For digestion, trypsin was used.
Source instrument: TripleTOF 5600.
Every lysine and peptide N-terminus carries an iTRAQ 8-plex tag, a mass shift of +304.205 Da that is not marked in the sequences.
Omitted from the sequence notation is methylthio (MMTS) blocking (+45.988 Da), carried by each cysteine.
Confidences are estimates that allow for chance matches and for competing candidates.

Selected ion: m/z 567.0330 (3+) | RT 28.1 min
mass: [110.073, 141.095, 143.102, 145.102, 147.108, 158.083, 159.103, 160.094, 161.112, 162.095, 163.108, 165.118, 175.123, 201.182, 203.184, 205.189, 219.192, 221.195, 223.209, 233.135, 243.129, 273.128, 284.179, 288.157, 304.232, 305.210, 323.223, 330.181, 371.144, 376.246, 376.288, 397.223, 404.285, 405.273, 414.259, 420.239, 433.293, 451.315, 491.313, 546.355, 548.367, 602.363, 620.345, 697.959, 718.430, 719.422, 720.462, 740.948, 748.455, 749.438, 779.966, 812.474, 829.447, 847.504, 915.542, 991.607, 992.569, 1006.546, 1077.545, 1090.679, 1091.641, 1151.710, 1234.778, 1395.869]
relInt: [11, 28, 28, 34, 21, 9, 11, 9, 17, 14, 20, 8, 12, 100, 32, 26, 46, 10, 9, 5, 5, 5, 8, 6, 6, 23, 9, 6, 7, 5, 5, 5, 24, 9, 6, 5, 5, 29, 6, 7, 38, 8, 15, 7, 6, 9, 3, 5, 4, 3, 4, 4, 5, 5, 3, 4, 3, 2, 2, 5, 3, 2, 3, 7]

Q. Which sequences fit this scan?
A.
  VSEVKPK (very high, 99%)

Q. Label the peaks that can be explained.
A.
451.315 → y1
548.367 → y2
404.285 → b1
491.313 → b2
620.345 → b3
719.422 → b4
1151.710 → b5
376.288 → a1
305.210 → cleaved tag